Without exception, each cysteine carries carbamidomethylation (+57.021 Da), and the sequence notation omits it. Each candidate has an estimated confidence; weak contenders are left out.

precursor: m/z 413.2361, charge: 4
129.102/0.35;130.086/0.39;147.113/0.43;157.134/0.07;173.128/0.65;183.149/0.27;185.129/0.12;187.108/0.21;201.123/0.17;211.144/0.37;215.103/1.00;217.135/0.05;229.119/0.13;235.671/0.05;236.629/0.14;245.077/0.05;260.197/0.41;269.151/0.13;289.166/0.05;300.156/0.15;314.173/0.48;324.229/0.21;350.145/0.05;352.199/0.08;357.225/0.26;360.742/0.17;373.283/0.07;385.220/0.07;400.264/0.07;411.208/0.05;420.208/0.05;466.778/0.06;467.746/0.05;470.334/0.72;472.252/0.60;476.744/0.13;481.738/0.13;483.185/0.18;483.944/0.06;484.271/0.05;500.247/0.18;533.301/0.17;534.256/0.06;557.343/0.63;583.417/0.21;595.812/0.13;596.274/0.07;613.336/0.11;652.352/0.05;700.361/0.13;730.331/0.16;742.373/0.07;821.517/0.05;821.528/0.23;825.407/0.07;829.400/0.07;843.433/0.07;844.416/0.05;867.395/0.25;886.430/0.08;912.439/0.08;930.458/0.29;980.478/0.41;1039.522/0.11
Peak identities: y1 147.113 | y2 260.197 | y3 373.283 | y4 470.334 | y4++ 235.671 | y5 583.417 | y6++ 360.742 | y7 821.528 | y9++ 533.301 | y12+++ 483.944 | b2 201.123 | b3 357.225 | b4 472.252 | b4++ 236.629 | b6 700.361 | b7 829.400 | b8 930.458 | b9++ 534.256 | y1-H2O 129.102 | y1-NH3 130.086 | y8-H2O++ 466.778 | b8-H2O 912.439 | a2 173.128 | LP-CO internal 183.149 | LP internal 211.144 | DL internal 229.119 | DE internal 245.077 | LPL internal 324.229 | THL internal 352.199 | LRD internal 385.220 | DETH internal 483.185 | RDLD internal 500.247
Call: SLRDLDETHLPLLK
Confidence in the match: confident
Mods: none; Formula: C73H124N20O23; Theoretical neutral mass: 1648.9148 Da; Intensity explained: 59%; Bond coverage: 12 of 13; From protein: m7GpppX diphosphatase (LOC113505511, A0A7E5WTA2); Location: 217-230; Precursor neutral mass: 1648.915 Da; Order not shown by the fragments: S1-L2

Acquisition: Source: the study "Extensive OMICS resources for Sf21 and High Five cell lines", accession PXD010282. Species in the dataset: Spodoptera frugiperda and Trichoplusia ni. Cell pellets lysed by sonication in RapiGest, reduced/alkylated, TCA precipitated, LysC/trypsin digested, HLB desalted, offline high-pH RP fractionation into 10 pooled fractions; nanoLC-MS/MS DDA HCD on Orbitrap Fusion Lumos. Recorded for this sample: strain: High Five; material: cells; extract: tryptic peptides, high pH reversed-phase prefractionated; method: MaxQuant Andromeda peak list, HCD FTMS. The peptides result from digestion with trypsin. Where isotope peaks gave a fragment's charge, it was converted to its singly charged m/z.